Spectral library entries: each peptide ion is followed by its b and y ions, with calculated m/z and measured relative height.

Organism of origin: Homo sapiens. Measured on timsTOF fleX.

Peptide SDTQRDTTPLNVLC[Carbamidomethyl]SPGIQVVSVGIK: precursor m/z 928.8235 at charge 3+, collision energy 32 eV
317.218 = 31 [y3]
416.287 = 30 [y4]
503.319 = 23 [y5]
548.840 = 89 [y11²⁺]
615.292 = 89 [b11²⁺]
664.826 = 68 [b12²⁺]
701.456 = 22 [y7]
721.368 = 52 [b13²⁺]
728.913 = 100 [y14²⁺]
801.383 = 68 [b14²⁺]
829.514 = 36 [y8]
844.899 = 78 [b15²⁺]
905.396 = 52 [b8]
921.936 = 75 [b17²⁺]
978.478 = 66 [b18²⁺]
999.620 = 31 [y10]
1096.672 = 78 [y11]
1115.533 = 56 [b10]
1183.704 = 53 [y12]

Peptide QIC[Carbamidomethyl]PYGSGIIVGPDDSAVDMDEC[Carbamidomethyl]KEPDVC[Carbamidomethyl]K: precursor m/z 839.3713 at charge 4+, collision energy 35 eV
307.143 = 44 [y2]
402.181 = 60 [b3]
618.292 = 84 [y5]
719.318 = 24 [b6]
763.302 = 11 [y12²⁺]
806.350 = 72 [b7]
812.836 = 80 [y13²⁺]
863.372 = 79 [b8]
875.429 = 40 [y7]
891.871 = 58 [y15²⁺]
976.456 = 76 [b9]
1006.898 = 11 [y17²⁺]
1055.424 = 74 [y18²⁺]
1083.935 = 100 [y19²⁺]
1089.540 = 56 [b10]
1133.469 = 77 [y20²⁺]
1164.502 = 25 [y9]
1188.608 = 29 [b11]
1190.011 = 62 [y21²⁺]

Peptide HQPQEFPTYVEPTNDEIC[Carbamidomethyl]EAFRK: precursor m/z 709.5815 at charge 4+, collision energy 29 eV
266.125 = 36 [b2]
405.700 = 31 [y6²⁺]
491.236 = 34 [b4]
564.759 = 72 [b9²⁺]
614.293 = 61 [b10²⁺]
620.279 = 66 [b5]
641.298 = 47 [y10²⁺]
691.822 = 42 [y11²⁺]
740.348 = 64 [y12²⁺]
767.347 = 72 [b6]
804.870 = 61 [y13²⁺]
810.393 = 34 [y6]
854.404 = 40 [y14²⁺]
935.936 = 94 [y15²⁺]
965.448 = 50 [b8]
986.459 = 27 [y16²⁺]
1034.986 = 100 [y17²⁺]
1052.519 = 20 [y8]
1108.520 = 40 [y18²⁺]
1128.511 = 41 [b9]
1167.546 = 31 [y9]
1227.579 = 20 [b10]
1382.637 = 36 [y11]
1479.690 = 8 [y12]

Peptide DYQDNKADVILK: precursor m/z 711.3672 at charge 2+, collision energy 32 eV
260.197 = 100 [y2]
373.281 = 38 [y3]
587.376 = 87 [y5]
658.413 = 63 [y6]
786.508 = 10 [y7]
835.358 = 73 [b7]
900.551 = 55 [y8]
950.385 = 34 [b8]
1015.578 = 38 [y9]
1049.453 = 29 [b9]
1143.637 = 52 [y10]
1162.537 = 10 [b10]
1275.622 = 11 [b11]

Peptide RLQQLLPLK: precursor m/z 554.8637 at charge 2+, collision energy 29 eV
357.250 = 12 [y3]
398.251 = 33 [b3]
526.310 = 26 [b4]
583.418 = 15 [y5]
639.394 = 41 [b5]
711.476 = 11 [y6]
752.478 = 100 [b6]
952.619 = 21 [y8]
962.615 = 20 [b8]

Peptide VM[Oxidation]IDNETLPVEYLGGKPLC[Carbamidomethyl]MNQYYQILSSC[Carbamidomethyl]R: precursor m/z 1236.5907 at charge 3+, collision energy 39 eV
509.214 = 24 [y4]
622.298 = 80 [y5]
735.382 = 47 [y6]
932.439 = 100 [b8]
1026.504 = 76 [y8]
1260.103 = 88 [b22²⁺]
1388.666 = 69 [y23²⁺]

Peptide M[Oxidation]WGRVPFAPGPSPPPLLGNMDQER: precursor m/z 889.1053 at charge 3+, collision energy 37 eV
304.162 = 78 [y2]
747.372 = 71 [b14²⁺]
852.440 = 63 [b16²⁺]
888.441 = 98 [y17²⁺]
890.434 = 94 [b7]
1058.524 = 56 [b9]
1117.548 = 16 [b21²⁺]
1166.597 = 100 [y22²⁺]

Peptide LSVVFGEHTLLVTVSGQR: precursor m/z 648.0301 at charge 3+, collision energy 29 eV
399.260 = 61 [b4]
447.231 = 62 [y4]
546.299 = 59 [y5]
605.849 = 65 [y11²⁺]
647.347 = 45 [y6]
648.372 = 22 [b12²⁺]
698.881 = 100 [y13²⁺]
698.895 = 51 [b13²⁺]
746.416 = 23 [y7]
772.415 = 55 [y14²⁺]
821.949 = 46 [y15²⁺]
859.500 = 56 [y8]
871.483 = 65 [y16²⁺]
914.999 = 48 [y17²⁺]
970.499 = 46 [b9]
1073.631 = 35 [y10]
1083.583 = 21 [b10]
1196.667 = 12 [b11]
1210.690 = 41 [y11]

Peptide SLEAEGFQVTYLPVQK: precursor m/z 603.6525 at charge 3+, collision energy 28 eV
471.293 = 59 [y4]
538.311 = 82 [y9²⁺]
584.377 = 71 [y5]
587.267 = 32 [b6]
704.877 = 64 [y12²⁺]
747.440 = 100 [y6]
848.488 = 68 [y7]
862.394 = 56 [b8]
947.556 = 52 [y8]
961.463 = 62 [b9]
1075.615 = 29 [y9]

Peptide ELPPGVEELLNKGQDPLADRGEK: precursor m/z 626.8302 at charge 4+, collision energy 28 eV
443.243 = 64 [y8²⁺]
593.297 = 100 [y11²⁺]
675.342 = 48 [y6]
714.365 = 94 [y13²⁺]
722.372 = 29 [b7]
770.908 = 53 [y14²⁺]
788.426 = 8 [y7]
810.417 = 67 [b15²⁺]
827.450 = 64 [y15²⁺]
885.479 = 32 [y8]
1000.506 = 41 [y9]
1083.063 = 34 [y20²⁺]

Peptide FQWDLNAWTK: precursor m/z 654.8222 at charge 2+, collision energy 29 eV
276.134 = 28 [b2]
434.240 = 34 [y3]
462.214 = 16 [b3]
505.277 = 31 [y4]
577.241 = 30 [b4]
619.320 = 27 [y5]
690.325 = 29 [b5]
732.404 = 29 [y6]
804.367 = 11 [b6]
847.431 = 79 [y7]
875.405 = 7 [b7]
1033.510 = 100 [y8]
1061.484 = 12 [b8]
1161.569 = 21 [y9]